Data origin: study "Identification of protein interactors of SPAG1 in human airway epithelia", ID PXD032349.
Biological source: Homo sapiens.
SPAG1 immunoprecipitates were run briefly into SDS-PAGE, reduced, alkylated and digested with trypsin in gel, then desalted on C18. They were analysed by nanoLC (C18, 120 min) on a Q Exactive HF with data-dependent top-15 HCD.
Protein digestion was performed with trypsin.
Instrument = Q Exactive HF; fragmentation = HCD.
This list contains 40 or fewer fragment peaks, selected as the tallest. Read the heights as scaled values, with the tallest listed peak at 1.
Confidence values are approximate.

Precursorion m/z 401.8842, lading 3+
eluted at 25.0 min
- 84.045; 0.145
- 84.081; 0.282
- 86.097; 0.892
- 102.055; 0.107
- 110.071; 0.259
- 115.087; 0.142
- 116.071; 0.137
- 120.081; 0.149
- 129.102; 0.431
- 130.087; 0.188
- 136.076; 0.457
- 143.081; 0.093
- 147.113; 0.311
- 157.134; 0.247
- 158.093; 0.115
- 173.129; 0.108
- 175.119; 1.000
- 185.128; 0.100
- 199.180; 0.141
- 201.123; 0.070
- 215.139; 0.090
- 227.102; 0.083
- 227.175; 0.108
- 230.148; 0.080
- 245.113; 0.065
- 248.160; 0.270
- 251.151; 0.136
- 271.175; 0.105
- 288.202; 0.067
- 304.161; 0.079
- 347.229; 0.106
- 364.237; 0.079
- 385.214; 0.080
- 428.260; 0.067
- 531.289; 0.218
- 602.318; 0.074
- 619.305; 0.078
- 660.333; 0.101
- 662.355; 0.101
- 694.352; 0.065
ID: LLHSENYVTK, probability 99%
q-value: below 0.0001
From protein: Calcium-binding protein 39 (CAB39, Q9Y376)
Taxon: Homo sapiens
Measured neutral mass: 1202.631 Da
Residues whose order the peaks leave open: S4-N6
Peak identities: y1 +K = 147.113, y2 +T = 248.160, y3 +V = 347.229, b2 +LL = 227.175, b3 +H = 364.237, b6 +SEN = 694.352, y1-H2O = 129.102, y1-NH3 = 130.087, y2-H2O = 230.148, y2-NH3^2 = 116.071, y5-NH3^2 = 304.161, a2 = 199.180, parent^2 = 602.318, int(VT-CO) = 173.129, int(VT) = 201.123, int(LH) = 251.151, imm. E-H2O = 84.045, imm. K-NH3 = 84.081, imm. L/I = 86.097, imm. E = 102.055, imm. H = 110.071, imm. Y = 136.076